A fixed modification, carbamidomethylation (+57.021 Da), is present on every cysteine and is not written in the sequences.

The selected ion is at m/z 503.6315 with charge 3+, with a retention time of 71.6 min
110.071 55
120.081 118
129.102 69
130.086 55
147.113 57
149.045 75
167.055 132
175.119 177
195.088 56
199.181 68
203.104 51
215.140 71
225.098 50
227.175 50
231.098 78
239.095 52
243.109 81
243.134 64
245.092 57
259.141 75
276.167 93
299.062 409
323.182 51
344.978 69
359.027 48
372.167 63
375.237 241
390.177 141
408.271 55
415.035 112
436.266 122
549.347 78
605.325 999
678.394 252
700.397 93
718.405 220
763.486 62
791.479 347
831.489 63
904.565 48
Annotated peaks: 175.12 = y1 +R, 276.17 = y2 +T, 375.24 = y3 +V, 605.33 = y5 +TE, 718.41 = y6 +L, 831.49 = y7 +L, 323.18 = b3 +KGH, 436.27 = b4 +I, 549.35 = b5 +L, 678.39 = b6 +E, 791.48 = b7 +L, 904.57 = b8 +L, 259.14 = y2-17, 700.40 = y6-18, 408.27 = a4, 763.49 = a7, 195.09 = internal-GH, 199.18 = internal-IL-28, 203.10 = internal-TE-28, 215.14 = internal-LT, 227.18 = internal-IL, 231.10 = internal-TE, 243.13 = internal-LE, 110.07 = imm(H)
Candidate sequences:
1) KGHILELLTEVTR (prob. 0.99)
Mods: none
Molecular formula: C67H117N19O20
Calculated mass: 1507.8722 Da
Error: +0.3 ppm
Bonds covered: 9 of 12
From protein: Caspase-14 (CASP14, P31944)
Measured neutral mass: 1507.873 Da
Stretches of unproven order: K1-H3, T9-E10

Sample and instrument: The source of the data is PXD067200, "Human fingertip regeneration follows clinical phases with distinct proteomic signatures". Sample from Homo sapiens. The sample: material: wound fluid; clinical group: fingertip amputation wound; treatment: silicone finger cap. The enzyme used for digestion was trypsin. The spectra were recorded on Q Exactive HF.